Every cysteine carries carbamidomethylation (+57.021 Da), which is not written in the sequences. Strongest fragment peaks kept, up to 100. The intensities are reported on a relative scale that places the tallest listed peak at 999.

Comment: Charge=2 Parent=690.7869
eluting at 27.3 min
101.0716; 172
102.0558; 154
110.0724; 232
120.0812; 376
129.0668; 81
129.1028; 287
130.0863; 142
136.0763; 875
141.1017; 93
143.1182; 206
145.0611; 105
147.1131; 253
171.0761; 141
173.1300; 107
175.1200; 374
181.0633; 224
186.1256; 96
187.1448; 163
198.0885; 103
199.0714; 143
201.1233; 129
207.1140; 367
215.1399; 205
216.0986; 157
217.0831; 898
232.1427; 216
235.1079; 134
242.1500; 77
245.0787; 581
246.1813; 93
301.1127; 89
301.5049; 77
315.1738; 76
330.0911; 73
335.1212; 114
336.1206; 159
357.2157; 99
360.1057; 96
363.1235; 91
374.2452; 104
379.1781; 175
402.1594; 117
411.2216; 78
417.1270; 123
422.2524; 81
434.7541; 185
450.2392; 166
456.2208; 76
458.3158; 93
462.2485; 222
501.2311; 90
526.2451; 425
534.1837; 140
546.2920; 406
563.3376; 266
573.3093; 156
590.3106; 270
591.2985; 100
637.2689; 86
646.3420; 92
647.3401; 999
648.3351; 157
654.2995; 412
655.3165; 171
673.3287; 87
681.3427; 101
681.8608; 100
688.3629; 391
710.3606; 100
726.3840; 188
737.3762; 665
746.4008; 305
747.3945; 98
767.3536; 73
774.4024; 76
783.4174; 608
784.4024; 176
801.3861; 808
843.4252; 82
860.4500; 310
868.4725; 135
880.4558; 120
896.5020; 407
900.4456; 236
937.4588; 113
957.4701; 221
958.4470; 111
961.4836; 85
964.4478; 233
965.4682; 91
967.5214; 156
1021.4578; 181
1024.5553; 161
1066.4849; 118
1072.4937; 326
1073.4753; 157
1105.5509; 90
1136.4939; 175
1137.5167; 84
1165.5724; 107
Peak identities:
175.1200 y(1)+
232.1427 y(2)+
379.1781 y(3)+
526.2451 y(4)+
654.2995 y(5)+
801.3861 y(6)+
964.4478 y(7)+
1021.4578 y(8)+
1136.4939 y(9)+
245.0787 b(2)+
360.1057 b(3)+
417.1270 b(4)+
462.2485 y(4)-CH4SO+
590.3106 y(5)-CH4SO+
637.2689 y(5)-NH3+
737.3762 y(6)-CH4SO+
900.4456 y(7)-CH4SO+
957.4701 y(8)-CH4SO+
1072.4937 y(9)-CH4SO+
217.0831 a(2)+
336.1206 internal DGY
101.0716 imm Q
102.0558 imm E
120.0812 imm F
136.0763 imm Y
Putative peptide: DEDGYFQFM[Oxidation]GR [high]
PTMs: oxidation on M9
Theoretical neutral mass: 1379.5452 Da
Mass error: +10.2 ppm
Cleavages seen: 9 of 10
Observed mass: 1379.559 Da
Likely also present: AGIAHLYGIAGSTNVTGDQVK, 3+, precursor 691.37. Ions: b(2)+ 129.0668, y(1)+ 147.1131, b(3)+ 242.1500, y(2)+ 246.1813, y(3)+ 374.2452, y(5)+ 546.2920, b(6)+ 563.3376, y(6)+ 647.3401, b(8)+ 783.4174, y(8)+ 860.4500, b(9)+ 896.5020, y(11)+ 1105.5509

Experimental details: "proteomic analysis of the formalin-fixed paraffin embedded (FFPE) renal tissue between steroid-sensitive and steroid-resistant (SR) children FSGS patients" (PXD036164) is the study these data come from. Taxonomy: Homo sapiens. Conditions of this sample: material: kidney biopsy, formalin-fixed paraffin-embedded; clinical group: focal segmental glomerulosclerosis (children). Digest: trypsin. The spectra come from Q Exactive HF, and fragmentation was by HCD.